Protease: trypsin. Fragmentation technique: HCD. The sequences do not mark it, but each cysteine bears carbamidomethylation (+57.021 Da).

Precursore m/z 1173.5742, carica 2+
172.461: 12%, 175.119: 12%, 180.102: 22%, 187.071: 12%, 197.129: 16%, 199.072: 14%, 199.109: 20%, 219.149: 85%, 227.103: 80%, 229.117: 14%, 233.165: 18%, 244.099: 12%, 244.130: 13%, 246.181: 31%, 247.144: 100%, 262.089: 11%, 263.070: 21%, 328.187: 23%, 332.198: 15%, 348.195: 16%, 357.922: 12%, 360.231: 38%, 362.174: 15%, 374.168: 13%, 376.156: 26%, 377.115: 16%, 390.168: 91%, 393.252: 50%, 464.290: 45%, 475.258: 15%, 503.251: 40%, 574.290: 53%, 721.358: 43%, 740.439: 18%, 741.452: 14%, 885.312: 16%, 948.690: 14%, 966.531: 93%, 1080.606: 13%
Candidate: VFIM[Oxidation]DNCEELIPEYLAFVK
Probability correct: 90%
Other possibilities: nothing close
Calculated monoisotopic mass: 2345.1323 Da | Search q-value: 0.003 | Measured neutral mass: 2345.134 Da
Annotated peaks:
* 219.149 = a2
* 246.181 = y2
* 247.144 = b2
* 332.198 = internal LAF
* 348.195 = internal YLA
* 360.231 = b3
* 376.156 = internal IM[Oxidation]D
* 377.115 = internal M[Oxidation]DN
* 390.168 = internal PEY
* 393.252 = y3
* 464.290 = y4
* 503.251 = internal IPEY
* 574.290 = internal PEYLA
* 721.358 = internal PEYLAF
* 740.439 = y6
* 966.531 = y8